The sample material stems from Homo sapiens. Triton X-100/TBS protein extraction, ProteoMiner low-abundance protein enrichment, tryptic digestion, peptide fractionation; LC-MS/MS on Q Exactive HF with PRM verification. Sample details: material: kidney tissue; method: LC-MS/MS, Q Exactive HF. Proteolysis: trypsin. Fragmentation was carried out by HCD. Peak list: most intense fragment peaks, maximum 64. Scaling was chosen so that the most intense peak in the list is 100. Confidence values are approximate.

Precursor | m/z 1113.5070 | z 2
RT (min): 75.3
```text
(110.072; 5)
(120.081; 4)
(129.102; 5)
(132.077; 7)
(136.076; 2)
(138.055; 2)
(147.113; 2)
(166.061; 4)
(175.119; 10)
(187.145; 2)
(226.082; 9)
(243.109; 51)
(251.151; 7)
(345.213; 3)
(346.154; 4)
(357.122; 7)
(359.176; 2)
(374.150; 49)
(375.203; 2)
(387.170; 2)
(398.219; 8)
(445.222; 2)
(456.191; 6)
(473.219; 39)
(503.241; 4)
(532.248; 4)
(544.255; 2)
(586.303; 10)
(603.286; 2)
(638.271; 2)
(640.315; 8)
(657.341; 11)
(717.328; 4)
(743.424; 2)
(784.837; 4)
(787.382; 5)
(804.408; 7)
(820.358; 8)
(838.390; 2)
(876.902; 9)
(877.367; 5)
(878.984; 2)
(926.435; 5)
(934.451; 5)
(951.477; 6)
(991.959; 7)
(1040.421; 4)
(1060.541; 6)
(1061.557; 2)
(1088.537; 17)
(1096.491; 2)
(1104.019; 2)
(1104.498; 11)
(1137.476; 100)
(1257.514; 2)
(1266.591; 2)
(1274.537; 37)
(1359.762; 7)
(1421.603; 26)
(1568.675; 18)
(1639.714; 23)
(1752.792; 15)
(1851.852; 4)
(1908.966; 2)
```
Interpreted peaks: imm H = 110.072, imm F = 120.081, imm Y = 136.076, y1 = 175.119, b2-NH3 = 226.082, b2 = 243.109, a3 = 346.154, b3-NH3 = 357.122, internal-QMV = 359.176, b3 = 374.150, a4 = 445.222, b4-NH3 = 456.191, b4 = 473.219, internal-AFFH = 503.241, y6 = 532.248, b5 = 586.303, y7 = 603.286, b6-NH3 = 640.315, b6 = 657.341, y8 = 717.328, y14++ = 784.837, b7-NH3 = 787.382, b7 = 804.408, y15++ = 820.358, y16++ = 876.902, y9 = 877.367, y17++ = 926.435, b8-NH3 = 934.451, b8 = 951.477, y18++ = 991.959, y10 = 1040.421, a9 = 1060.541, b9 = 1088.537, prec-NH3++ = 1104.498, y11 = 1137.476, y12-NH3 = 1257.514, y12 = 1274.537, y13 = 1421.603, y14 = 1568.675, y15 = 1639.714, y16 = 1752.792, y17 = 1851.852
Interpretation: NQMVIAFFHPYC[+57.0215]NAGGGGER selected as M+1
Certainty: fairly high
Modifications: carbamidomethylation on C12
Precursor neutral mass: 2224.999 Da (M+1 peak)
Order not shown by the fragments: N1-Q2, G15-E19